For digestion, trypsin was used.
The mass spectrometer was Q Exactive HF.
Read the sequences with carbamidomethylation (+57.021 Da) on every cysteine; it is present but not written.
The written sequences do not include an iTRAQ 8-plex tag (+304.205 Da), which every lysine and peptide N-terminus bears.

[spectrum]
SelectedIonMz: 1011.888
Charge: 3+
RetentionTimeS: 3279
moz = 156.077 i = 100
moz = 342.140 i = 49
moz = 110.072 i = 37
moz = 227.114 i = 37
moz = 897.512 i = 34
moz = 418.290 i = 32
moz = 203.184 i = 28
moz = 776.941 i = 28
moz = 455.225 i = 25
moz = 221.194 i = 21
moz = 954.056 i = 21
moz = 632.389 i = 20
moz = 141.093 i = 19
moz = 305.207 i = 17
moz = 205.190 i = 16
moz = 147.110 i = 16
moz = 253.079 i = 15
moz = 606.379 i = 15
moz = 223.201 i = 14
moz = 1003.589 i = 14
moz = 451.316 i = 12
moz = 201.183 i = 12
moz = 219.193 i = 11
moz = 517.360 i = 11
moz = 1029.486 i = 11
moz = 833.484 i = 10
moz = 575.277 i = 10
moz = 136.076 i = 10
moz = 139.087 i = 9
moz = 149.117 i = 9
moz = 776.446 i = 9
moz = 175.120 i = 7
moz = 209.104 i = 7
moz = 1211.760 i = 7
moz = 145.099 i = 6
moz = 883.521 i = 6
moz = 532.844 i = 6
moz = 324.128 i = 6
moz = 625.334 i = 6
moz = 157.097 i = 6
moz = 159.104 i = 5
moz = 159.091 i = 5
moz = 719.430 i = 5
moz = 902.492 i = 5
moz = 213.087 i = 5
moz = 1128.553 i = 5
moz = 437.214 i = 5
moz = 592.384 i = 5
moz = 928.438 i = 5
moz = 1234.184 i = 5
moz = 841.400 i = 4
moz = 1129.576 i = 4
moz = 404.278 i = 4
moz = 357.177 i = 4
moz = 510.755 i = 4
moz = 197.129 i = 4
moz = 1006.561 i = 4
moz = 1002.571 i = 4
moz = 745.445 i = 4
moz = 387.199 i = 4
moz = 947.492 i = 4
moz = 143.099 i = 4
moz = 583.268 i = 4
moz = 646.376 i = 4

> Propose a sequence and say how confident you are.
LVDKFPEDLQLVTSSEGILNAH
Probability correct: 0.99

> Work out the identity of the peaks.
y1 = 156.08; y2 = 227.11; b1 = 418.29; b2 = 517.36; b3 = 632.39; b4++ = 532.84; b5 = 1211.76; b5++ = 606.38; b7++ = 719.43; b8++ = 776.94; b9++ = 833.48; b10++ = 897.51; b11++ = 954.06; b12++ = 1003.59; b17++ = 1234.18; y2-H2O = 209.10; y3-NH3 = 324.13; y4-NH3 = 437.21; y9-H2O++ = 455.23; internal-DLQ = 357.18; internal-PEDLQ = 583.27; Imm-H = 110.07

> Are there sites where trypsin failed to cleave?
Number missed: 1, directly after K4.

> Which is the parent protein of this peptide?
Dipeptidase (C7M84_020850, A0A3R7P503), residues 153 to 174.

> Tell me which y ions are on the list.
y1 and y2.